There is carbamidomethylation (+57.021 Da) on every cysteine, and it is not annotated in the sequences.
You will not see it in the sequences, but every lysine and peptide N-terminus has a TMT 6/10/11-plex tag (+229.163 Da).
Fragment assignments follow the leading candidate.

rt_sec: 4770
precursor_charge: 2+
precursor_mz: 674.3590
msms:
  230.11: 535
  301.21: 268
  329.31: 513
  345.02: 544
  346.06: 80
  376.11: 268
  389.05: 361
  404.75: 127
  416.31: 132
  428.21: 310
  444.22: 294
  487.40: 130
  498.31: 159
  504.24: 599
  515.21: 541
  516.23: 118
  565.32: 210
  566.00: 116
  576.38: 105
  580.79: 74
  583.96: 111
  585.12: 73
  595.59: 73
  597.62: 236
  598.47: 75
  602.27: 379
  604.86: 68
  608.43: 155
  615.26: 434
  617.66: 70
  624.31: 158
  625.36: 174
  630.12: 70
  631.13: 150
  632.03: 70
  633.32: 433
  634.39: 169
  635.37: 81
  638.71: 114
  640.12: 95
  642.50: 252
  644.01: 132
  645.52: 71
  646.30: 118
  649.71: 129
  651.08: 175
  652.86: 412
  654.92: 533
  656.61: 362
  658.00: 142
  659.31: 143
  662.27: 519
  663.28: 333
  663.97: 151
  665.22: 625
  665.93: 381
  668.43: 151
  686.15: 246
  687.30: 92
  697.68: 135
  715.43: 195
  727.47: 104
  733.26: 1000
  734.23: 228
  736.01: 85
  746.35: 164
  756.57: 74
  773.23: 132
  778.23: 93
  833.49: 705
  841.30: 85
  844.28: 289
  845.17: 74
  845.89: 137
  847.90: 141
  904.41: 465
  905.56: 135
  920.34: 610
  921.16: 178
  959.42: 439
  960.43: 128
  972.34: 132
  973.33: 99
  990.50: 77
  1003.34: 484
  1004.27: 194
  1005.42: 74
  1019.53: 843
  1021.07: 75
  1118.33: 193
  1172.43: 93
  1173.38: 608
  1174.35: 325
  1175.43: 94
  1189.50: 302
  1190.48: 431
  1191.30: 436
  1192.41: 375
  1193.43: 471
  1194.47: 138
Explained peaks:
b5 733.26
y7 833.49
precursor-H2O²⁺ 665.22
b9 1173.38
b1 345.02
b3 515.21
b4 662.27
y9 1003.34
y8 904.41
b7 959.42
y5 615.26
y3 389.05
b9+i 1174.35
b2 444.22
y6 686.15
b5+i 734.23
b5-H2O 715.43
y9+i 1004.27
y8+i 905.56
a2 416.31
b7+i 960.43
b3+i 516.23
y6+i 687.30
Candidate sequences:
- DVAFAPEVDR, 99%
PTMs: only the fixed ones
Formula: C57[13C]4H95N14[15N]O19
Calculated monoisotopic mass: 1346.7033 Da
Precursor error: +0.1 ppm
Matched intensity: 36%
Stretches of unproven order: P6-E7, V8-D9

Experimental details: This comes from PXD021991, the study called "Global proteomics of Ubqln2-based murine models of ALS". Species listed for the study: Homo sapiens and Mus musculus. Recorded for this sample: material: hippocampus; tmt channels: Ubqln2 knockout and wild type littermates mixed; method: TMT10-plex SPS-MS3, Orbitrap Fusion; fraction: 8. The enzyme used for digestion was trypsin. The fragments were produced by CID. The fragment scans are low resolution (about ±0.5 m/z).